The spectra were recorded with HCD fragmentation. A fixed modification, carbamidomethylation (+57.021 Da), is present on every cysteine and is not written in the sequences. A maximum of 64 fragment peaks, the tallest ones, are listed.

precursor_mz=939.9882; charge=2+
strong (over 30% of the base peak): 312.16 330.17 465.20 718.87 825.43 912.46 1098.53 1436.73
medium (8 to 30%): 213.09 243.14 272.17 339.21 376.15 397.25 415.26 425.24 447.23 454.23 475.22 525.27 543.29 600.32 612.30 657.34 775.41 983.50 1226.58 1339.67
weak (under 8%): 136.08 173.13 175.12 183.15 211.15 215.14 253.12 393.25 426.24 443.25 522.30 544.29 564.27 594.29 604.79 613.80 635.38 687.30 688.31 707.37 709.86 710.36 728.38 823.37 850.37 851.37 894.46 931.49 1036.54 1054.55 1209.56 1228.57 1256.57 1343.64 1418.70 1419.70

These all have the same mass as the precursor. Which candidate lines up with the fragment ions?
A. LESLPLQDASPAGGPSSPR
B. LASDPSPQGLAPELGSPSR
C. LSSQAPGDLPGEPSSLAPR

LESLPLQDASPAGGPSSPR, listed as A. Per candidate, the matched b and y ions number 20 for A, 1 for B and 2 for C.

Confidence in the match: 0.99
Peak identities:
1436.73	y15
718.87	y15++
825.43	y9
312.16	b3-H2O
1098.53	y12
330.17	b3
912.46	y10
983.50	y11
243.14	b2
1226.58	y13
454.23	int. PLQD
339.21	int. PLQ
425.24	b4-H2O
272.17	y2
657.34	y7
775.41	y16++
612.30	int. PLQDAS
1339.67	y14
543.29	y5
525.27	int. PLQDA
600.32	y6
415.26	a4
211.15	int. LP
183.15	int. LP-CO
710.36	y15-H2O++ iso1
215.14	a2
709.86	y15-H2O++
613.80	y13++
443.25	b4
1036.54	b10-H2O
1209.56	y13-NH3
522.30	b5-H2O
604.79	y13-H2O++
1419.70	y15-NH3
1054.55	b10
728.38	y8
175.12	y1
635.38	b6-H2O